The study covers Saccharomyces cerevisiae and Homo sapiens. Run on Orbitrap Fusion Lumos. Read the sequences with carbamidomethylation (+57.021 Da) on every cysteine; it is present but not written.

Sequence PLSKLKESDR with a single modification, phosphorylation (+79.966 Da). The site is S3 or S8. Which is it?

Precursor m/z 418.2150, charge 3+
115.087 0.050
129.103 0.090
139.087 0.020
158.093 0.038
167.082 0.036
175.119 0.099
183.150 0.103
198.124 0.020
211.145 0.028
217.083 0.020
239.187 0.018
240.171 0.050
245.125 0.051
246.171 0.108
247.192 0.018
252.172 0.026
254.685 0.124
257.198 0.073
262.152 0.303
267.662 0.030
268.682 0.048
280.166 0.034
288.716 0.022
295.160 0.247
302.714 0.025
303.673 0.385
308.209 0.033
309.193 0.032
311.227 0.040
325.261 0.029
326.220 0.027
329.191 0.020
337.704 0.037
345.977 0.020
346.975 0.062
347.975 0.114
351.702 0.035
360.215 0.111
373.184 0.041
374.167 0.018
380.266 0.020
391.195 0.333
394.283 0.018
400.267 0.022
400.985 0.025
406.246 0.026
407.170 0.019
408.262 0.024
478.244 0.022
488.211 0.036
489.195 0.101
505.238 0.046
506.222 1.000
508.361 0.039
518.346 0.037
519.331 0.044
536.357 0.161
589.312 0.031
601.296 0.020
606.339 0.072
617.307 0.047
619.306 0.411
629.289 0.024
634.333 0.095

The evidence from b_4 at 506.222, b_5 at 619.306 and y_5 at 634.333 fits S3 and not S8. S3 is the site: PLS(+79.97)KLKESDR.

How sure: 0.95
Fragment ions: 175.119: y_1, 634.333: y_5, 211.145: b_2, 506.222: b_4, 619.306: b_5, 158.093: y_1-NH3, 617.307: y_5-NH3, 280.166: b_3-H3PO4, 408.262: b_4-H3PO4, 488.211: b_4-H2O, 489.195: b_4-NH3, 601.296: b_5-H2O, 183.150: a_2, 478.244: a_4